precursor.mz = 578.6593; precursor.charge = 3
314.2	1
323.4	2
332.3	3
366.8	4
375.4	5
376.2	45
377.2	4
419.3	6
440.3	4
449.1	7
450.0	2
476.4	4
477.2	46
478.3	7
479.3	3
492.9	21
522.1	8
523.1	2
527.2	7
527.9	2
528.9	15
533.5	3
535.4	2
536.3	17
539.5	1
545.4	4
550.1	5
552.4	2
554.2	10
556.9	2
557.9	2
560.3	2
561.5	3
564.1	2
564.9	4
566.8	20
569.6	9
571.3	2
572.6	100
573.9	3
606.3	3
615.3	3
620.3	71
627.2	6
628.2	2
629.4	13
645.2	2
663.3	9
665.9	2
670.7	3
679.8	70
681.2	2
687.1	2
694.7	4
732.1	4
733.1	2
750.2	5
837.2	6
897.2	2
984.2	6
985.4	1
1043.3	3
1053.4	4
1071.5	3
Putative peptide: [TMT6plex]-GNPEPIFSWTK[TMT6plex]
Conf.: 99%
Other candidates: none close
Modifications: a TMT 6/10/11-plex tag on the N-terminus and a TMT 6/10/11-plex tag on K11
Matched intensity: 73%
Cleavages seen: 6 of 10
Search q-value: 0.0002
Source protein: Neural cell adhesion molecule L1-like protein (Chl1, P70232)
Neutral mass: 1732.956 Da
Residues whose order the peaks leave open: G1-E4, P5-I6
Peaks accounted for: 376.2 = y1; 377.2 = y1 M+1; 419.3 = b6^2; 449.1 = y5^2; 477.2 = y2; 478.3 = y2 M+1; 492.9 = b7^2; 536.3 = b8^2; 554.2 = y7^2; 572.6 = parent-18^3; 620.3 = b9-18^2; 627.2 = b4; 628.2 = b4 M+1; 629.4 = b9^2; 663.3 = y3; 679.8 = b10^2; 750.2 = y4; 837.2 = b6; 1053.4 = b8-18; 1071.5 = b8

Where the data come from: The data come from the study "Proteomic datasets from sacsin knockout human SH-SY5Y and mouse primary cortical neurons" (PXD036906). Origin (species): Mus musculus. Peptides were produced with trypsin as the protease. The fragmentation method was CID. MS2 resolution: low (0.5 m/z tolerance).